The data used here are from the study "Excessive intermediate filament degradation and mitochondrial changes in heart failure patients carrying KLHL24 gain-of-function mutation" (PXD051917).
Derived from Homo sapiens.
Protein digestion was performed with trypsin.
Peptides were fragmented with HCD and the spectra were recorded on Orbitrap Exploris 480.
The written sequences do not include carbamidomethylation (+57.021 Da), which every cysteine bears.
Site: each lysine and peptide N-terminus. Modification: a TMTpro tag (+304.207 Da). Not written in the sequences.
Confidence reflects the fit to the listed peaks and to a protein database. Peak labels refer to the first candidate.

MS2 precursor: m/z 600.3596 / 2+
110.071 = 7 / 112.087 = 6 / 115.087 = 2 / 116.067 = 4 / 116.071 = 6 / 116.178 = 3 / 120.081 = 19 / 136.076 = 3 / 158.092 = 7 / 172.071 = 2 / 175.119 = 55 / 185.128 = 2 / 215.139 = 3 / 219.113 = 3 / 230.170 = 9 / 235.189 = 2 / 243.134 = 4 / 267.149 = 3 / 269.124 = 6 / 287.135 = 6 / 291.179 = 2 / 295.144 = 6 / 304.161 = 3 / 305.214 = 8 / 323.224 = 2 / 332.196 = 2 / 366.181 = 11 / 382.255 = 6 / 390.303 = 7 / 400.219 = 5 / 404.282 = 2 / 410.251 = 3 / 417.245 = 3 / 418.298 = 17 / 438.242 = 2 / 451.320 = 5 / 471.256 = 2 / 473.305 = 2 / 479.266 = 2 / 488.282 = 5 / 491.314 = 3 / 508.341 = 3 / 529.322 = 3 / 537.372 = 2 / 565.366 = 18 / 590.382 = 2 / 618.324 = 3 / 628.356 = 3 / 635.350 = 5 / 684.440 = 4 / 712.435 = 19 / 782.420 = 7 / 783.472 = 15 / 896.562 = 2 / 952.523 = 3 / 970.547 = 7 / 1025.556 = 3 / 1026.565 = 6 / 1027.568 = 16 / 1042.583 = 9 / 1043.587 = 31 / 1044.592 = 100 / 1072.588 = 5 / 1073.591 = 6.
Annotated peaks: 175.12 = y_1 +R, 304.16 = y_2 +E, 417.25 = y_3 +L, 488.28 = y_4 +A, 635.35 = y_5 +F, 782.42 = y_6 +F, 418.30 = b_1 +L, 565.37 = b_2 +F, 712.44 = b_3 +F, 783.47 = b_4 +A, 896.56 = b_5 +L, 158.09 = y_1-NH3, 287.14 = y_2-NH3, 400.22 = y_3-NH3, 471.26 = y_4-NH3, 618.32 = y_5-NH3, 390.30 = a_1, 537.37 = a_2, 684.44 = a_3, 332.20 = internal-FAL, 366.18 = internal-FFA, 479.27 = internal-FFAL, 112.09 = imm. R-NH3, 120.08 = imm. F, 305.21 = tag ion
Ranking:
1) LFFALER, 0.99
PTMs: only the fixed ones; Molecular formula: C52[13C]7H91N11[15N]2O13; Explained intensity: 45%; Cleavages seen: 6 of 6; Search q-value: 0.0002; Protein match: R-spondin-3 (RSPO3, Q9BXY4); Residues: 61-67; Taxon: Homo sapiens; Precursor neutral mass: 1198.705 Da; Order not fixed by the main ion series: none